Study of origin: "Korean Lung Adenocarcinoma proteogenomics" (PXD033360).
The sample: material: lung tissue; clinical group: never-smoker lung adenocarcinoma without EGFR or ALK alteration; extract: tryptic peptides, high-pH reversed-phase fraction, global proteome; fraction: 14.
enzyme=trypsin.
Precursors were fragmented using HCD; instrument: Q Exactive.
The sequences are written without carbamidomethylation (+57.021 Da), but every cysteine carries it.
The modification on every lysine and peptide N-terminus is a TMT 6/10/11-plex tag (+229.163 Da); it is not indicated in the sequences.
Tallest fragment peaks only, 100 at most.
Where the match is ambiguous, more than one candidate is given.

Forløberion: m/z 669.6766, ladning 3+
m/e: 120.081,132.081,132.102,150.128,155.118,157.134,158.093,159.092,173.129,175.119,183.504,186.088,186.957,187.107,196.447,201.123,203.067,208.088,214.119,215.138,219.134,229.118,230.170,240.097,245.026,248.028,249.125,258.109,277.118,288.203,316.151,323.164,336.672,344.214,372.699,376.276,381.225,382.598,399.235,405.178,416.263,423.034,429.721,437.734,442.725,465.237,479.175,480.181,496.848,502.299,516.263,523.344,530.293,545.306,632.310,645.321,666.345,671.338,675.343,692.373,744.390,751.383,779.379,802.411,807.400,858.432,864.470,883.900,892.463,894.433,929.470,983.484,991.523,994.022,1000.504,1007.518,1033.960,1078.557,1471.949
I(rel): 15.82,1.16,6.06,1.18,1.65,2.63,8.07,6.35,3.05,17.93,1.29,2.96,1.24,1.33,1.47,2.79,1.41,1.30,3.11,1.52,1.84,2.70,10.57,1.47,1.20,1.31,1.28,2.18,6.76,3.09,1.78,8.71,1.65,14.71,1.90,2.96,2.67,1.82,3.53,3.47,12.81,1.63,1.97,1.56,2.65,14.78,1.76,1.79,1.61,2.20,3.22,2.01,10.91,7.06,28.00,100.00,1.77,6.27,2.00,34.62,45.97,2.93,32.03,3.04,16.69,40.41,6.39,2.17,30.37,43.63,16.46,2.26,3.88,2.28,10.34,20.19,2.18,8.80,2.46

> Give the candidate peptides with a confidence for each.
{"NWDVNAALSDFEQLR": 0.99}

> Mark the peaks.
175.119 [y1 +R] | 288.203 [y2 +L] | 416.263 [y3 +Q] | 545.306 [y4 +E] | 692.373 [y5 +F] | 807.400 [y6 +D] | 894.433 [y7 +S] | 1007.518 [y8 +L] | 1078.557 [y9 +A] | 344.214 [b1 +N] | 530.293 [b2 +W] | 645.321 [b3 +D] | 744.390 [b4 +V] | 858.432 [b5 +N] | 929.470 [b6 +A] | 1000.504 [b7 +A] | 158.093 [y1-NH3] | 399.235 [y3-NH3] | 675.343 [y5-NH3] | 983.484 [b7-NH3] | 502.299 [a2] | 173.129 [internal LS-CO] | 186.088 [internal NA] | 201.123 [internal LS] | 203.067 [internal SD] | 214.119 [internal VN] | 240.097 [internal EQ-H2O] | 249.125 [internal FE-CO] | 258.109 [internal EQ] | 277.118 [internal FE] | 316.151 [internal LSD] | 405.178 [internal FEQ] | 479.175 [internal SDFE] | 120.081 [Imm-F] | 159.092 [Imm-W] | 230.170 [intact tag]

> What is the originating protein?
OTU domain-containing protein 7B (OTUD7B, Q6GQQ9), residues 31 to 45.

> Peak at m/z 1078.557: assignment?
m/z 1078.557 = y9; the last 9 residues (ALSDFEQLR), charge 1+.

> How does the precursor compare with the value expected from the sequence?
m/z (calc) = 669.6760; error = +1.0 ppm.